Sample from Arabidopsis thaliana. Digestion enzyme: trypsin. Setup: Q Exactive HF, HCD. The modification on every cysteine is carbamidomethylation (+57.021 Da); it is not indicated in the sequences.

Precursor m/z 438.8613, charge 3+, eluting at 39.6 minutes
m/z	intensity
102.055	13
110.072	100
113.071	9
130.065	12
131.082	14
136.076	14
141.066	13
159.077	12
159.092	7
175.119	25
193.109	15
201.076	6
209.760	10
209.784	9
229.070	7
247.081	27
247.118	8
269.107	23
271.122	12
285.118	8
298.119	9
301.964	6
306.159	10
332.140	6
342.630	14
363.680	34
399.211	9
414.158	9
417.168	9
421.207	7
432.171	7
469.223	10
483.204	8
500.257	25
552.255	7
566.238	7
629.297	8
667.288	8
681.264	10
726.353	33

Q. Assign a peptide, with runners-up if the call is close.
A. GTEWDPETSHR (prob. 99%)

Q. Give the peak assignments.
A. 102.06 immonium E, 110.07 immonium H, 131.08 a2, 141.07 b2-H2O, 159.08 b2, 159.09 immonium W, 175.12 y1, 363.68 y6 2+, 399.21 y3, 500.26 y4, 629.30 y5, 726.35 y6

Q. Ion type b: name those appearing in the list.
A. b2.

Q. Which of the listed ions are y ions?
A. y1, y3, y4, y5 and y6.

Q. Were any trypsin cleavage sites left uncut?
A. The peptide contains none.

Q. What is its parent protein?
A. Probable inactive ATP-dependent zinc metalloprotease FTSHI 4, chloroplastic (FTSHI4, F4KF14), residues 137 to 147 (not unique: other genes encoding it, 3).